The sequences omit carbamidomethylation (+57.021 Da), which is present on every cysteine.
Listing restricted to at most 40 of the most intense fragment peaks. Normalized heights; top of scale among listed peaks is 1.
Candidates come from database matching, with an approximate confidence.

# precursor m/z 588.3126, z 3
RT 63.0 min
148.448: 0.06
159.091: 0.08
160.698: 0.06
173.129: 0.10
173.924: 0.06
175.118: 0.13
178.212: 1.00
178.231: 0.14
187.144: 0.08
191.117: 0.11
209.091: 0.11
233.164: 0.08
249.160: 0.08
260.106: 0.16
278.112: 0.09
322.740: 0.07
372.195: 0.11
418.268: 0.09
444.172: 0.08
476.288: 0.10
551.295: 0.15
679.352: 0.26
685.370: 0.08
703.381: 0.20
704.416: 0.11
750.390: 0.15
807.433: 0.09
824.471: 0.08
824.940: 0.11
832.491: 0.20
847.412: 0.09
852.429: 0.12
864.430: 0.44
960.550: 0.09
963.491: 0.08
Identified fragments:
| m/z | ion |
|---|---|
| 175.118 | y1 |
| 551.295 | y4 |
| 679.352 | y5 |
| 750.390 | y6 |
| 864.430 | y7 |
| 963.491 | y8 |
| 703.381 | b5 |
| 847.412 | y7-NH3 |
| 685.370 | b5-H2O |
| 191.117 | a2 |
Peptide: AFK[+114.0429]ELPVNAQNYVR - secure
Monoisotopic mass: 1761.9162 Da
Error: -0.1 ppm
Explained intensity: 34%
Cleavages seen: 7 of 13
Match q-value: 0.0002
Measured neutral mass: 1761.916 Da

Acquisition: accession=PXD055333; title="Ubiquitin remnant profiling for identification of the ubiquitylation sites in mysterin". Sampled organism(s): Homo sapiens. The sample: strain: HEK293T; material: cells; genotype: mysterin RZ finger mutant (H4509A) overexpression; extract: K-ε-GG ubiquitin remnant peptide enrichment. The digest was prepared with trypsin. Instrument: Orbitrap Fusion Lumos (fragmentation by HCD).